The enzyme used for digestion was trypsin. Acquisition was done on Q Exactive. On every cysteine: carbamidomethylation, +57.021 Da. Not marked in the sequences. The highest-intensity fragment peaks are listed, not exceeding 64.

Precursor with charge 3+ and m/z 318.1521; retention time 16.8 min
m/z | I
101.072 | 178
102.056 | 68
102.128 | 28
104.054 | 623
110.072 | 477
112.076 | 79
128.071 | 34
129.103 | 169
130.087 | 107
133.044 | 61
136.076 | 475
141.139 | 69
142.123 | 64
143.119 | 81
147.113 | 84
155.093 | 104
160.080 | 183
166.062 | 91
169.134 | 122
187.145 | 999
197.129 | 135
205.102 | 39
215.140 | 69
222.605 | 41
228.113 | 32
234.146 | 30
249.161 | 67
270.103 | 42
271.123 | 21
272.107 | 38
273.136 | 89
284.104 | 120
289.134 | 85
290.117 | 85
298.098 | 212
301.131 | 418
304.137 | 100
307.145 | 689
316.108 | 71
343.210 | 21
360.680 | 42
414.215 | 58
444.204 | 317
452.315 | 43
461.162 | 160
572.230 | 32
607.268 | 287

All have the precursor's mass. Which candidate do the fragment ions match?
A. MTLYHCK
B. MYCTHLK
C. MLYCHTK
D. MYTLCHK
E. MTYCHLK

Result: A, MTLYHCK. Matched ions (b and y): 7 for A, 1 for B, 1 for C, 3 for D and 2 for E.

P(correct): 0.99
What each peak is: int(TL-CO) 187.145; y2 307.145; imm(M) 104.054; imm(H) 110.072; imm(Y) 136.076; int(YH) 301.131; y3 444.204; y4 607.268; int(HC) 298.098; y1-H2O 129.103; int(YHC) 461.162; int(TL-H2O) 197.129; y1-NH3 130.087; y4++ 304.137; int(YH-CO) 273.136; y2-H2O 289.134; y2-NH3 290.117; y1 147.113; int(TL) 215.140; imm(C(cam)) 133.044; int(LYH) 414.215; y5++ 360.680; int(HC-CO) 270.103; y3++ 222.605; a2 205.102